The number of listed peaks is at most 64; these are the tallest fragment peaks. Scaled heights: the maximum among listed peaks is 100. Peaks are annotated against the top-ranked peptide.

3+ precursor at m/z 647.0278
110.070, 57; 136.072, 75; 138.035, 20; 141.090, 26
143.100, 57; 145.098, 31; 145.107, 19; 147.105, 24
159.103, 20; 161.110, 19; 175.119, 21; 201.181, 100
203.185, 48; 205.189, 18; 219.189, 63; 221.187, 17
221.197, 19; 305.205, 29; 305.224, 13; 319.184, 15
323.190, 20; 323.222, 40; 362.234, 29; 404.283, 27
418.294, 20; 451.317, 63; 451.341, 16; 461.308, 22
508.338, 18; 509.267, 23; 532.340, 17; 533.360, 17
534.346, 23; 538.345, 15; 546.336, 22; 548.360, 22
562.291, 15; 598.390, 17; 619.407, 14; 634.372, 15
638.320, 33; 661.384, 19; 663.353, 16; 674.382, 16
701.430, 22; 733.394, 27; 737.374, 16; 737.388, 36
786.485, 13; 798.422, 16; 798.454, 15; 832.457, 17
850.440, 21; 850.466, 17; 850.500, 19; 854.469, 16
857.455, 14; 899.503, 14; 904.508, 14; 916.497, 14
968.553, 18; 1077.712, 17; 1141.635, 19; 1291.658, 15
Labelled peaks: y1 451.317, b1 461.308, y2 598.390, b3-NH3 674.382, y4 798.454, b4 854.469, b7 1141.635
Call: [iTRAQ8plex]-RETYLSSAEFK[iTRAQ8plex] (0.90)
Elemental formula: C73[13C]14H139N21[15N]2O26
Matched intensity: 11%
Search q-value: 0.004
Organism: Arachis hypogaea
Order taken from the database: E2-Y4, L5-S7, A8-E9

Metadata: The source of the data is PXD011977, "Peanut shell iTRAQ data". This one is from Arachis hypogaea. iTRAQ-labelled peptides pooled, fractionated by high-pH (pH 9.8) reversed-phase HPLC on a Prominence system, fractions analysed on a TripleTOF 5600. Recorded for this sample: run type: fraction series; material: shell; extract: high-pH reversed-phase peptide fraction; itraq channels: mixed treatment conditions. For digestion, trypsin was used. MS/MS acquired on TripleTOF 5600.